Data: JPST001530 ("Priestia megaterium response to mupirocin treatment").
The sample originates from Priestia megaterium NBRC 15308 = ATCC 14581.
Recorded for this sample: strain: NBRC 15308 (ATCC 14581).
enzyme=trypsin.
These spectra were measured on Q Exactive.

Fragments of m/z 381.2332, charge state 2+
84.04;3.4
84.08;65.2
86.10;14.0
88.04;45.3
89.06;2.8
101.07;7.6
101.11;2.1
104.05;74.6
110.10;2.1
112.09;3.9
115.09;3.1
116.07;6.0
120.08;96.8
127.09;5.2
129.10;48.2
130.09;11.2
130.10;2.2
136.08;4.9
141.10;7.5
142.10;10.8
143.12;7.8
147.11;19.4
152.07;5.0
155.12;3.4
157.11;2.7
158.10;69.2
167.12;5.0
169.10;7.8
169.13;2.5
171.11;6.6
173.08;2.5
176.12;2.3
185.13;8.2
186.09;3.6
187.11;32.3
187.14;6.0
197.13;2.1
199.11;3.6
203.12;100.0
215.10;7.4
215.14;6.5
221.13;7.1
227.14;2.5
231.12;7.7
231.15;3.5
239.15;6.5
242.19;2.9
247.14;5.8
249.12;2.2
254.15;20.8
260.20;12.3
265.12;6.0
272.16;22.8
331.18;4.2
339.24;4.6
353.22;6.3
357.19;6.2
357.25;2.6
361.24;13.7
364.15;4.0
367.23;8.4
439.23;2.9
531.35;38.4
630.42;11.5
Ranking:
- MVGITIK	very high, 99%
Calculated mass: 760.4517 Da | Mass error: +0.2 ppm | Matched intensity: 50% | Cleavages seen: 5 of 6 | Protein's organism: Priestia megaterium | Order not shown by the fragments: G3-I4
Interpreted peaks: 84.08 [Imm-K-NH3], 86.10 [Imm-L/I], 101.11 [Imm-K], 104.05 [Imm-M], 129.10 [y1-H2O], 130.09 [y1-NH3], 147.11 [y1], 203.12 [a2], 231.12 [b2], 242.19 [y2-H2O], 254.15 [int(GIT-H2O)], 260.20 [y2], 272.16 [int(GIT)], 361.24 [y3], 531.35 [y5], 630.42 [y6]